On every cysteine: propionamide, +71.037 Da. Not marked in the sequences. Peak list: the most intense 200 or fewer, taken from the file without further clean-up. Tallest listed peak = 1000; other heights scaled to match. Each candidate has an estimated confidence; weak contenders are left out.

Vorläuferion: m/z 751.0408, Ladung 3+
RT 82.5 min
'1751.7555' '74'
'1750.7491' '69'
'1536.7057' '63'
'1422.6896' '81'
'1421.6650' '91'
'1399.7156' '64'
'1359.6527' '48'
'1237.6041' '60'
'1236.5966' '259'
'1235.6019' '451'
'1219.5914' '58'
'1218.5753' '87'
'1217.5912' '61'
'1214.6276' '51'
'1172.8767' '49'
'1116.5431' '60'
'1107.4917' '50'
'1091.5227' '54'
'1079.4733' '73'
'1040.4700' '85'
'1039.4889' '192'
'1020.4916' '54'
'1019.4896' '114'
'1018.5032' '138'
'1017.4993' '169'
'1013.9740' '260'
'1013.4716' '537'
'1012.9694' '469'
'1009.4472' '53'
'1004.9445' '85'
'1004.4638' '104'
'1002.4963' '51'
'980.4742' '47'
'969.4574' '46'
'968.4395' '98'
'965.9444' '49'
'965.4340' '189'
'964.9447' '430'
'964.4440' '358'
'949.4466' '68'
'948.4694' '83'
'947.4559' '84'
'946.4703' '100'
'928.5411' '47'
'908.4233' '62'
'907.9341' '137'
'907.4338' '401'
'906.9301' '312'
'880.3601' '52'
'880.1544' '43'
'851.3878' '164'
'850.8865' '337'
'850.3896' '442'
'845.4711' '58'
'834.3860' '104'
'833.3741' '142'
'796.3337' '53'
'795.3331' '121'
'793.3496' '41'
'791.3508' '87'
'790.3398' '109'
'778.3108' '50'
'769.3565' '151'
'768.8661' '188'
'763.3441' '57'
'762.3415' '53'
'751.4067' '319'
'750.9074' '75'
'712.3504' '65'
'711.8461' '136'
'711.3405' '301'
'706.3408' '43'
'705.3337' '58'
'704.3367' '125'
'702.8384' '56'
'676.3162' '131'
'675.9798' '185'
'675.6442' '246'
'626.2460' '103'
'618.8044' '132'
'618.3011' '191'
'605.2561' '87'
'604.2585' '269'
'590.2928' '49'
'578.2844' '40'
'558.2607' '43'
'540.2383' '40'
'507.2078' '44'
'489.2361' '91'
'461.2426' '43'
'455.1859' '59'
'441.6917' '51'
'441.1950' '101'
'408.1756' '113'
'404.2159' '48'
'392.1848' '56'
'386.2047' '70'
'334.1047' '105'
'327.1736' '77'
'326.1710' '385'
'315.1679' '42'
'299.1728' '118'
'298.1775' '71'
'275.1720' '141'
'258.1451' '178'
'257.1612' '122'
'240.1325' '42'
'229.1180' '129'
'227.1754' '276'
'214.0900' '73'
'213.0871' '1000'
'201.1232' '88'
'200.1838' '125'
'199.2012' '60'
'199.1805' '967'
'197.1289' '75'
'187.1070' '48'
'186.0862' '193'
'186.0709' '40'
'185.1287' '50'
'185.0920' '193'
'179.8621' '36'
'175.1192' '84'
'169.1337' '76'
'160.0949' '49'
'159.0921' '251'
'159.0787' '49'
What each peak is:
mz,ion
213.0871,PD internal
199.1805,a2
1013.4716,y16++ 13C
1012.9694,y16++
1235.6019,y10
850.3896,y13++
964.9447,y15++ 13C
907.4338,y14++ 13C
326.1710,LPD internal
964.4440,y15++
850.8865,y13++ 13C
906.9301,y14++
711.3405,y11++
227.1754,b2
604.2585,PDIYD internal
1013.9740,y16++ 13C2
1236.5966,y10 13C
159.0921,immonium W
185.0920,PD-CO internal
1039.4889,y8
618.3011,y10++
768.8661,y12++
258.1451,y2-NH3
851.3878,y13++ 13C2
275.1720,y2
907.9341,y14++ 13C2
711.8461,y11++ 13C
618.8044,y10++ 13C
229.1180,DI internal
200.1838,a2 13C
704.3367,y5
257.1612,y2-H2O
790.3398,PDIYDW internal
1004.4638,y16-NH3++
968.4395,y7
489.2361,PDIY internal
201.1232,DI-CO internal
605.2561,PDIYD internal 13C
1218.5753,y10-NH3
327.1736,LPD internal 13C
169.1337,PV-CO internal
197.1289,PV internal
214.0900,PD internal 13C
386.2047,y3-H2O
712.3504,y11++ 13C2
1536.7057,y12
1217.5912,y10-H2O
1237.6041,y10 13C2
705.3337,y5 13C
702.8384,y11-NH3++
185.1287,AL internal
590.2928,y4
160.0949,immonium W 13C
404.2159,y3
507.2078,DIYD internal
706.3408,y5 13C2
Hits:
1) LLPDIYDWPVALENWEQK with a sodium ion in place of a proton (+21.982 Da); the site is not settled [0.90]
Source protein: Neprilysin (MME, E1BPL8); Observed mass: 2250.101 Da

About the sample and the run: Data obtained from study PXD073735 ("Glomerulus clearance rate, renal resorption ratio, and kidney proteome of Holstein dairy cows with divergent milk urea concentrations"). This one is from Bos taurus. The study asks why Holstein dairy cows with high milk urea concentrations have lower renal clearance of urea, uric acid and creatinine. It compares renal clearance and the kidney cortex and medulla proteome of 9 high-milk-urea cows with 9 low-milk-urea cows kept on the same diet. Conditions of this sample: strain: German Holstein; material: kidney cortex and medulla; medium: total mixed ration, 15% crude protein. The peptides result from digestion with trypsin. The spectra were recorded on Q Exactive HF.